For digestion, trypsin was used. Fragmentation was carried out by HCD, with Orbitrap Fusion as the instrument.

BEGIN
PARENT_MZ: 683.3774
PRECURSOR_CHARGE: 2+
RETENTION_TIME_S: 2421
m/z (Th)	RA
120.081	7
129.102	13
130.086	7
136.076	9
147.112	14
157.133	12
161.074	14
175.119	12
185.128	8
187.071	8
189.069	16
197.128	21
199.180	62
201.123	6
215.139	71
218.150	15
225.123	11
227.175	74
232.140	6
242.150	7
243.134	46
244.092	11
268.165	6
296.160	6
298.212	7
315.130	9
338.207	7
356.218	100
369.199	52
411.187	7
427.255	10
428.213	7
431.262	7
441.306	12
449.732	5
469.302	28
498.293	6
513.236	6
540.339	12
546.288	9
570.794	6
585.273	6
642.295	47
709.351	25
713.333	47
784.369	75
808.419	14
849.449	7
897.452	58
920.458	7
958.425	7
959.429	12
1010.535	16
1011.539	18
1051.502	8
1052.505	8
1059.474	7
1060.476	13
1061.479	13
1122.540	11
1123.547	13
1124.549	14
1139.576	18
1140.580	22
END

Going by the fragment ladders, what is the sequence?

Taking the precursor at m/z 683.3774 with its charge of 2+, we get a neutral mass of 1364.740 Da.

y series, C-terminal end first, starting from the mass of water plus a proton (19.018):
y1 175.119: +156.101 = R
y2 232.140: +57.021 = G
y3 369.199: +137.059 = H
y5 585.273: +216.074 = maybe D + T, or E + S; order not shown
y6 642.295: +57.022 = G
y7 713.333: +71.038 = A
y8 784.369: +71.036 = A
y9 897.452: +113.083 = L/I
y10 1010.535: +113.083 = L/I
y11 1139.576: +129.041 = E
From the final y ion to the full peptide (MH+): 226.17 = maybe L/I + L/I

Start at 1.007 (a proton) and follow the b series from the N-terminus:
b2 227.175: +226.168 = maybe L/I + L/I
b3 356.218: +129.043 = E
b4 469.302: +113.084 = L/I

The steps fix {226.168}ELLAAG{216.074}HGR, where a mass stands for residues that they leave open. Read L as L or I.

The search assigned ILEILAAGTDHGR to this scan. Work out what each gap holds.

Gap 226.168 -> IL (226.168)
Gap 216.074 -> TD (216.075)
The peptide's calculated mass is 1364.741 Da.

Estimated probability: 0.99
Marked peaks:
157.133: internal-LA-CO
175.119: y_1
185.128: internal-LA
199.180: a_2
215.139: internal-LE-CO
225.123: internal-LE-H2O
227.175: b_2
232.140: y_2
243.134: internal-LE
298.212: internal-ILA
338.207: b_3-H2O
356.218: b_3
369.199: y_3
427.255: internal-EILA
441.306: a_4
469.302: b_4
585.273: y_5
642.295: y_6
713.333: y_7
784.369: y_8
897.452: y_9
1010.535: y_10
1011.539: y_10 M+1
1139.576: y_11
1140.580: y_11 M+1